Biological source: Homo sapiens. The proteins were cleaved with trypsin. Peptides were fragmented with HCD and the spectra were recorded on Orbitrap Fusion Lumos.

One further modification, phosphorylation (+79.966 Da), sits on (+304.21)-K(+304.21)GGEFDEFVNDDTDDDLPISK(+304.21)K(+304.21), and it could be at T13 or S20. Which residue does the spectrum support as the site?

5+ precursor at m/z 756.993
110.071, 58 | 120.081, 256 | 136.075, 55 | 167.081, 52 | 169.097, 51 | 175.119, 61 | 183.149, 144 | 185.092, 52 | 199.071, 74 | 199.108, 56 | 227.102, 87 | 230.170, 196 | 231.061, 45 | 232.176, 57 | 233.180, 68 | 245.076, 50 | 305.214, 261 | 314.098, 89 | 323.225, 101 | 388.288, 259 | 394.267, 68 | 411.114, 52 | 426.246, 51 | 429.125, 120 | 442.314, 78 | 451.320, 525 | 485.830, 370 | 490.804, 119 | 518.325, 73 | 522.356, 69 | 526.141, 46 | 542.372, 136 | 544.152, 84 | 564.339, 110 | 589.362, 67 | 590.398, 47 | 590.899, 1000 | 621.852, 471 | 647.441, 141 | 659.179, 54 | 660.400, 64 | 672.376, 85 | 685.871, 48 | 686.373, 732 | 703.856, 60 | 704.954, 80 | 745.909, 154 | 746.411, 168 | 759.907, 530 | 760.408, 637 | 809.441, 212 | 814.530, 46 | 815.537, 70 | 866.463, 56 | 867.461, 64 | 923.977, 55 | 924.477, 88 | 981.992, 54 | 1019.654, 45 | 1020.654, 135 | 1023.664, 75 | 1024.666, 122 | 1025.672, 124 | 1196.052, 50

It is T13, and not S20, that fits y3++ at 485.830, y5++ at 590.899 and y6++ at 647.441. The site is T13, and the peptide is written (+304.21)-K(+304.21)GGEFDEFVNDDT(+79.97)DDDLPISK(+304.21)K(+304.21).

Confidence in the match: very strong
Fragment assignments: {"imm F": 120.081, "int(DD)": 231.061, "int(DE)": 245.076, "whole tag": 305.214, "y5+++": 394.267, "y2++": 442.314, "y1+": 451.320, "y3++": 485.830, "b4++": 490.804, "y4++": 542.372, "b5++": 564.339, "y5++": 590.899, "b6++": 621.852, "y6++": 647.441, "b7++": 686.373, "y7++": 704.954, "b8++": 759.907, "b8++ M+1": 760.408, "b9++": 809.441, "b10++": 866.463, "b11++": 923.977, "b11++ M+1": 924.477}